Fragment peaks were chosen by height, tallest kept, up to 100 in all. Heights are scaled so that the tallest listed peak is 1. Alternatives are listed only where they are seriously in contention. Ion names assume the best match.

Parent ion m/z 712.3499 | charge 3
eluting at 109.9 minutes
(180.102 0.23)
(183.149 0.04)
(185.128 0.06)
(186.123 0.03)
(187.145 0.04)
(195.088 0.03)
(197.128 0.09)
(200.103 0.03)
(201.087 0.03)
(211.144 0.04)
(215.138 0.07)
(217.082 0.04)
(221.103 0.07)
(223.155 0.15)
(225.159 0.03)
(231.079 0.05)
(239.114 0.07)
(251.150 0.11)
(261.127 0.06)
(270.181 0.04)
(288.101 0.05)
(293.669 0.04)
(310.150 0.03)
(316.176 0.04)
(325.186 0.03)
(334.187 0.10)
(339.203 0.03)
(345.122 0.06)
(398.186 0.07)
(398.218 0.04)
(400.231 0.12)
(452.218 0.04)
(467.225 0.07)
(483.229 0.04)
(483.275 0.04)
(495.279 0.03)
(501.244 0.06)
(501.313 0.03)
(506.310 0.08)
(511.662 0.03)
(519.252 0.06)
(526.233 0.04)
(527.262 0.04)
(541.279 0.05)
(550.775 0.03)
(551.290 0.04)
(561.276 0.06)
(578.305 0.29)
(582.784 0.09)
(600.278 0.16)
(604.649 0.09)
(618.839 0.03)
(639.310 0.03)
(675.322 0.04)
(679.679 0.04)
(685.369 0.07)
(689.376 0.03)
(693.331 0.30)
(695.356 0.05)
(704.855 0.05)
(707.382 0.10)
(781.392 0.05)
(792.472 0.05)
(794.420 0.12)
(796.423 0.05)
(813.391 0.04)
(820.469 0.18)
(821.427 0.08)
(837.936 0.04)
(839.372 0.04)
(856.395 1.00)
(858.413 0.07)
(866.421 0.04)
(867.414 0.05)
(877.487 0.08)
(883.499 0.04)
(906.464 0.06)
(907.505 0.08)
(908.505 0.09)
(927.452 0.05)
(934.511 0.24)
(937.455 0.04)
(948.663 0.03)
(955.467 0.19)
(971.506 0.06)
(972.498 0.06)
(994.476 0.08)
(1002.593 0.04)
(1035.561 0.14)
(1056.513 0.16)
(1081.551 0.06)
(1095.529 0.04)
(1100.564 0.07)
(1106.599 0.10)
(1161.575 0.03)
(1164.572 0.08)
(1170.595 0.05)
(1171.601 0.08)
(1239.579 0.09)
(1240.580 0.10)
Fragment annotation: 501.24 y3 +YYR, 858.41 y6 +M(+15.99)PI, 971.51 y7 +L, 1170.60 y9 +AQ, 704.86 y11++ +TH, 261.13 b2 +LM(+15.99), 398.19 b3 +H, 483.23 b8++, 582.78 b10++ +AQ, 639.31 b11++ +L, 794.42 y6-CH4SO, 907.51 y7-CH4SO, 1035.56 y8-CH4SO, 1106.60 y9-CH4SO, 197.13 b2-CH4SO, 334.19 b3-CH4SO, 908.51 y7-CH4SO iso1, 1171.60 y9 iso1
What it could be: {"LM(+15.99)HITDTHAQLM(+15.99)PIYYR": 0.90}
PTMs: oxidation on M2 and oxidation on M12
Molecular formula: C95H147N25O27S2
Calculated monoisotopic mass: 2134.0340 Da
Error: -2.9 ppm
Bond coverage: 7 of 16
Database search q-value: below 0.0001
From protein: Sulfur oxidation protein SoxB (soxB, Q8KDM5)
Order taken from the database: L1-M2, I4-D6, T7-H8, A9-Q10, M12-I14, Y15-R17
Likely interfering peptide: IGVVHGSGIGGM(+15.99)TVYDQQFR, charge 3, m/z 713.02; its peaks: 270.18 b3, 506.31 b5, 578.31 y4, 693.33 y5, 707.38 b8, 820.47 b9, 856.40 y6, 877.49 b10, 934.51 b11, 955.47 y7, 1056.51 y8, 1081.55 b12

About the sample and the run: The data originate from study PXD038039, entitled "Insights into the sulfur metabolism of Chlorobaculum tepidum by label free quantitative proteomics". Sample organism: Chlorobaculum tepidum TLS. Experimental condition: material: whole cell lysate; time: 40 hours post incubation. Proteolytic enzyme: trypsin. Fragmented using HCD.